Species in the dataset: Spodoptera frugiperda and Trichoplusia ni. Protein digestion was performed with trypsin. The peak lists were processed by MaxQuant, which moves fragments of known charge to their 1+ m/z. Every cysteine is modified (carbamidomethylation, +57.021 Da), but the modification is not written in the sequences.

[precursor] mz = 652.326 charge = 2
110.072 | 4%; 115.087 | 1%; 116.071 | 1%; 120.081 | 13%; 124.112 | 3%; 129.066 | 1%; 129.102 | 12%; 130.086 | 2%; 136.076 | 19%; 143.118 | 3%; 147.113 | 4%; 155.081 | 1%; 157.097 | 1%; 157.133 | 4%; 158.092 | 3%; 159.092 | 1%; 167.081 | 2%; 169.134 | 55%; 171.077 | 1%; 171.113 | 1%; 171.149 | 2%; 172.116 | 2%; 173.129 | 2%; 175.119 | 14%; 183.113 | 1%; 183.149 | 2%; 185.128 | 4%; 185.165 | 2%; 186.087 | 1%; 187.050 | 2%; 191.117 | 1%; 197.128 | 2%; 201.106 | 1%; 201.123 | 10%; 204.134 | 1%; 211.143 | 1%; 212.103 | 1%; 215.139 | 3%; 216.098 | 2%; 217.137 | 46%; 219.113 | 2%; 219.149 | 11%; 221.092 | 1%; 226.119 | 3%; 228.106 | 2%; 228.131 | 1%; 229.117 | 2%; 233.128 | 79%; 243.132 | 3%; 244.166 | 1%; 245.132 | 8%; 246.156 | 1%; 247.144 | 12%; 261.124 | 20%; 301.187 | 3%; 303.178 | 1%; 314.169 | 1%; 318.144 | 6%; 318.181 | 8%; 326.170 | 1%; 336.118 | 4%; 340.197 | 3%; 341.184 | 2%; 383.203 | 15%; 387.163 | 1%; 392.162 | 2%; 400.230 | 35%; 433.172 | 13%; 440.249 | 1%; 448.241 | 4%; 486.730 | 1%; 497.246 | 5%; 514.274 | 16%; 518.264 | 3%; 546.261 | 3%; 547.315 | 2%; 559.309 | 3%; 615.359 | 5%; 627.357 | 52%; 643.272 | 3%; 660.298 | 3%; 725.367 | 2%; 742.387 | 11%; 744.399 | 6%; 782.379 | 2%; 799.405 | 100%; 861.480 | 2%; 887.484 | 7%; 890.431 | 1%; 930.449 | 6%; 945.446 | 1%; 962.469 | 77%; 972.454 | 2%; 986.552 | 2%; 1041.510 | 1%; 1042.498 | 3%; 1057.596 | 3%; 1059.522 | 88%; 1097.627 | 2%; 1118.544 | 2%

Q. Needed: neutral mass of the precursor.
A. The calculation (m/z − 1.00728) × 2 returns 1302.637 Da.

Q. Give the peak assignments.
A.
* 175.119 = y1
* 246.156 = y2
* 303.178 = y3
* 400.230 = y4
* 514.274 = y5
* 627.357 = y6
* 742.387 = y7
* 799.405 = y8
* 962.469 = y9
* 1059.522 = y10
* 245.132 = b2
* 158.092 = y1-NH3
* 383.203 = y4-NH3
* 497.246 = y5-NH3
* 782.379 = y8-NH3
* 945.446 = y9-NH3
* 1041.510 = y10-H2O
* 1042.498 = y10-NH3
* 217.137 = a2
* 129.066 = int. GA
* 155.081 = int. PG
* 201.123 = int. DL-CO
* 212.103 = int. NP
* 221.092 = int. YG
* 226.119 = int. PGA
* 229.117 = int. DL
* 233.128 = int. PY-CO
* 261.124 = int. PY
* 318.144 = int. PYG
* 336.118 = int. YGD
* 392.162 = int. MPY
* 433.172 = int. PYGD
* 660.298 = int. PYGDLN
* 136.076 = Y immonium

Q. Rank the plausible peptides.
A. IMPYGDLNPGAR
Probability correct: 99%

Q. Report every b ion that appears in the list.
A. b2.